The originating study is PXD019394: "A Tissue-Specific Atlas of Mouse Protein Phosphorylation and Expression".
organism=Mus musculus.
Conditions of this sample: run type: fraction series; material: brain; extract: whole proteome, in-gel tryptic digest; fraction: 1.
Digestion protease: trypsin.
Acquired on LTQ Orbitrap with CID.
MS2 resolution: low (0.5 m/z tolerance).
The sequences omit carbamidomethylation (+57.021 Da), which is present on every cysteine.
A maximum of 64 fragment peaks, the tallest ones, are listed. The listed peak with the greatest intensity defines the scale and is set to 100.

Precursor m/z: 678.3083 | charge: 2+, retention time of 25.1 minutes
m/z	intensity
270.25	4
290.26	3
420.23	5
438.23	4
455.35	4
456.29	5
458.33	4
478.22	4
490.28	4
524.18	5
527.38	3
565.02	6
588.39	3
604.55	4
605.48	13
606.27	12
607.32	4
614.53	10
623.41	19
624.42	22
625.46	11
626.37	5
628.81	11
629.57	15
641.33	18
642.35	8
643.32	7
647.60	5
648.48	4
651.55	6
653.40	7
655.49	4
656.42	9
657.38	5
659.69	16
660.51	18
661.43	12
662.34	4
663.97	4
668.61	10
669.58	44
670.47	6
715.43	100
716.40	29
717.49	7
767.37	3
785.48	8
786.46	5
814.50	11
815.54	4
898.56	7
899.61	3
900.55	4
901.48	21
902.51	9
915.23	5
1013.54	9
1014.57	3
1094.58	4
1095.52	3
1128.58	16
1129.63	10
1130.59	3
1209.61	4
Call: GPDGQSVPQAEDR, probability 0.90
Modifications: none
Monoisotopic mass: 1354.6113 Da
Explained intensity: 51%
Bond coverage: 6 of 12
From protein: 480-kDa ankyrinG (Ank3, W6PPR4)
Protein positions: 2642-2654
Observed mass: 1354.602 Da
Residues the ladder does not order: G1-D3, G4-Q5, P8-Q9, A10-E11, D12-R13
What each peak is: y(6) = 715.43; precursor-H2O(2+) = 669.58; y(6) iso1 = 716.40; b(7)-NH3 = 624.42; y(8) = 901.48; b(7)-H2O = 623.41; b(7) = 641.33; b(7)-NH3 iso1 = 625.46; y(7) = 814.50; y(8) iso1 = 902.51; b(7) iso1 = 642.35; b(6)-H2O = 524.18; b(5) = 455.35; y(7) iso1 = 815.54; b(5)-NH3 = 438.23; y(4) = 490.28; b(3) = 270.25; y(2) = 290.26